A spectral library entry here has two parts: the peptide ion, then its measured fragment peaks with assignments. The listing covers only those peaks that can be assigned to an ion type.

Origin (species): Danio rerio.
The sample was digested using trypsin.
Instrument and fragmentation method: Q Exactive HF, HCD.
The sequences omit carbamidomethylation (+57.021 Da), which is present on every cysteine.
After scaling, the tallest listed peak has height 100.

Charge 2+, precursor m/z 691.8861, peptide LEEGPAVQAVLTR
175.1196 17 y1
215.1397 100 a2
243.1342 91 b2
389.2492 23 y3
477.7920 36 y9^2
559.3577 23 y5
687.4175 100 y6
954.5781 70 y9
1011.6001 96 y10
1140.6417 92 y11
Est. probability: 99%

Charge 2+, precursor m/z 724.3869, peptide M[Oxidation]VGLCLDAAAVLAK
147.1131 14 y1
218.1507 14 y2
219.1160 100 a2
247.1112 61 b2
304.1319 52 b3
331.2346 20 y3
430.2973 10 y4
643.4166 19 y7
758.4484 19 y8
871.5182 31 y9
1031.5630 66 y10
1201.6575 51 y12
Est. probability: 99%